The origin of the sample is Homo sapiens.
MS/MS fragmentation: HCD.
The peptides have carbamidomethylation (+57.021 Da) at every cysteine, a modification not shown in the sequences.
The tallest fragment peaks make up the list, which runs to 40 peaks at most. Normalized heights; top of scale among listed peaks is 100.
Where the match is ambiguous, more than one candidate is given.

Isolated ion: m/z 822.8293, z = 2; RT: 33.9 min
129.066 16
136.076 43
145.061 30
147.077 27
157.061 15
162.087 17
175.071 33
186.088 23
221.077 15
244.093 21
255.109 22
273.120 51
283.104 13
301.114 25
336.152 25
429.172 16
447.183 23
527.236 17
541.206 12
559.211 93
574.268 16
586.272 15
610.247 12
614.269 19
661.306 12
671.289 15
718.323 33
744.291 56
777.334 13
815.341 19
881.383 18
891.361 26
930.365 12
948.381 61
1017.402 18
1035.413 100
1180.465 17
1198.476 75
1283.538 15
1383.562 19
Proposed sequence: SSSGQYSGFGQHGSGSD (near certain, 99%)
Modifications: none; Chemical formula: C66H93N21O29; Calculated mass: 1643.6448 Da; Error: -0.5 ppm; Matched intensity: 76%; Backbone bonds with an ion: 9 of 16; From protein: Filaggrin-2 (FLG2, Q5D862); Protein's organism: Homo sapiens; Measured neutral mass: 1643.644 Da; Order not shown by the fragments: G4-Q5, G10-Q11, H12-G15, S16-D17
Fragment ions:
  221.08 y2
  559.21 y6
  744.29 y8
  891.36 y9
  948.38 y10
  1035.41 y11
  1198.48 y12
  1383.56 y14
  175.07 b2
  447.18 b5
  610.25 b6
  541.21 y6-H2O
  930.37 y10-H2O
  1017.40 y11-H2O
  1180.47 y12-H2O
  157.06 b2-H2O
  244.09 b3-H2O
  301.11 b4-H2O
  429.17 b5-H2O
  147.08 a2
  145.06 internal SG
  186.09 internal GQ
  255.11 internal SGQ-H2O
  273.12 internal SGQ
  136.08 imm(Y)